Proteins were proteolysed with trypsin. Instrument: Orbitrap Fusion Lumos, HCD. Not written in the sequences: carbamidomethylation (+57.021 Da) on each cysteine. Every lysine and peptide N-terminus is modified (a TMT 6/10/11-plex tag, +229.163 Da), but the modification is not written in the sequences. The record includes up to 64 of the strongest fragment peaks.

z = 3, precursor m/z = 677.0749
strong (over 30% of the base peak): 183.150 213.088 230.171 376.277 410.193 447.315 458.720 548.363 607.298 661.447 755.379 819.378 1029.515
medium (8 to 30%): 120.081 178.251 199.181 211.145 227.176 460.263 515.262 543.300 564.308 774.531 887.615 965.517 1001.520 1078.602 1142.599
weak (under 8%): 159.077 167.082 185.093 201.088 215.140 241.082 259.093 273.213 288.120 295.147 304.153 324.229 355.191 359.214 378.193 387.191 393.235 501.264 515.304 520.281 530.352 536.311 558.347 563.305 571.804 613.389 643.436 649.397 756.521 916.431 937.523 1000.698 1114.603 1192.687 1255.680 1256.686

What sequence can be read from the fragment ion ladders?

Precursor neutral mass is 2028.203 Da (m/z 677.0749, charge state 3+).

y ladder, read from the C-terminal end, beginning with water plus a proton (19.018):
y1 376.277: +357.259 = K(+229.16)
y2 447.315: +71.038 = A
y3 548.363: +101.048 = T
y4 661.447: +113.084 = L/I
y5 774.531: +113.084 = L/I
y6 887.615: +113.084 = L/I
y7 1000.698: +113.083 = L/I
From: last y ion; to: whole peptide (MH+); difference: 1028.51 = a stretch that the mass alone does not identify

b ladder (N-terminus first), start = proton (1.007):
b1 359.214: +358.207 = E with the terminal +229.16
b2 460.263: +101.049 = T
b3 607.298: +147.035 = M(+15.99)
b5 819.378: +212.080 = a gap that fits D + P (order open)
b6 916.431: +97.053 = P
b7 1029.515: +113.084 = L/I
b8 1142.599: +113.084 = L/I
b9 1255.680: +113.081 = L/I

These singly charged ions give only part of the sequence: ETM[Oxidation]{212.080}PLLLLLTAK. Each L may be isoleucine.

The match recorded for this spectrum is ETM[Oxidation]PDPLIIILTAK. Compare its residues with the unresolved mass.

212.080 Da is PD, whose residues add up to 212.080.
Calculated mass 2028.195 Da; observed 2028.203 Da.

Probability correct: 0.99
Assigned peaks: 183.150 = int PL-CO, 185.093 = int PD-CO, 199.181 = int LI-CO, 211.145 = int PL, 213.088 = int PD, 215.140 = int LT, 227.176 = int LI, 230.171 = intact tag, 324.229 = int PLI, 359.214 = b1, 376.277 = y1, 447.315 = y2, 460.263 = b2, 530.352 = y3-H2O, 536.311 = int PDPLI, 543.300 = b3-CH4SO, 548.363 = y3, 607.298 = b3, 643.436 = y4-H2O, 649.397 = int PDPLII, 661.447 = y4, 755.379 = b5-CH4SO, 756.521 = y5-H2O, 774.531 = y5, 819.378 = b5, 887.615 = y6, 916.431 = b6, 965.517 = b7-CH4SO, 1000.698 = y7, 1001.520 = a7, 1029.515 = b7, 1078.602 = b8-CH4SO, 1114.603 = a8, 1142.599 = b8, 1255.680 = b9, 1256.686 = b9 M+1